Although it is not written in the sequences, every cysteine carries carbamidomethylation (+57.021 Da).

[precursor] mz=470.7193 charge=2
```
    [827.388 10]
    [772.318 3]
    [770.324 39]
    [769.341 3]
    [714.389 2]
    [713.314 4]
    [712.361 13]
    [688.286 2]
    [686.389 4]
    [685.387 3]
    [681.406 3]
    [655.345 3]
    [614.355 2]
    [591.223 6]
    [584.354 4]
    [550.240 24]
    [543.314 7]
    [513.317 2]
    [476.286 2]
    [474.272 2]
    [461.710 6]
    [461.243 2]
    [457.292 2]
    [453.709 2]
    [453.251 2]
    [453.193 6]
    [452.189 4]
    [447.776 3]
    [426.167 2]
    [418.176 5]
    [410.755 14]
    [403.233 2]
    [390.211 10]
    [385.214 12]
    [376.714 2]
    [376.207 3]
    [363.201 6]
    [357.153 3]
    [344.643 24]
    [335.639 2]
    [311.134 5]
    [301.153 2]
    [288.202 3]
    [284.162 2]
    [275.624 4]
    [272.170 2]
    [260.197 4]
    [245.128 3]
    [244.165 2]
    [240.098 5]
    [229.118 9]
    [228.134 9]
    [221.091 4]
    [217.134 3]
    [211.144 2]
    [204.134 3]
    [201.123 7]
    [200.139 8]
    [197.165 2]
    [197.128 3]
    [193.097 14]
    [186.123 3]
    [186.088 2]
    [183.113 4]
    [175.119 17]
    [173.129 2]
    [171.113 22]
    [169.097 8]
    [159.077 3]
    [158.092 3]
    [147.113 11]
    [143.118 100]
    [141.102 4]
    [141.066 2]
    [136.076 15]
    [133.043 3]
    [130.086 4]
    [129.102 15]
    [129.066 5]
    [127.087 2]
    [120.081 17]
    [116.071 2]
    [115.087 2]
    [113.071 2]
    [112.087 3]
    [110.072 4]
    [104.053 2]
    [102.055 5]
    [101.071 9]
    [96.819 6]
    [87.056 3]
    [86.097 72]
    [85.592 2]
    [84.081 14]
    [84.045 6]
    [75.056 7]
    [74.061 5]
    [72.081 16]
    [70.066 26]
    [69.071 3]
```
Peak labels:
- 175.12: y1
- 390.21: y3
- 550.24: y4
- 275.62: y4++
- 357.15: y5++
- 770.32: y6
- 171.11: b2
- 228.13: b3
- 158.09: y1-NH3
- 143.12: a2
- 200.14: a3
- 461.71: parent-H2O++
- 193.10: GY-CO internal
- 221.09: GY internal
- 84.05: imm(Q-NH3)
- 86.10: imm(L/I)
- 101.07: imm(Q)
- 112.09: imm(R-NH3)
- 133.04: imm(C(cam))
- 136.08: imm(Y)
Suggested sequence: GIGYCSQR, very strong
PTMs: only the fixed ones
Intensity explained: 48%
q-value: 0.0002
Stretches of unproven order: G1-I2, S6-Q7

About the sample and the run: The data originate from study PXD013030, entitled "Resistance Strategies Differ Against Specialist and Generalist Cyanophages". Recorded for this sample: organism: Synechococcus; treatment: uninfected. Protease: trypsin. MS/MS on Q Exactive, fragmentation by HCD.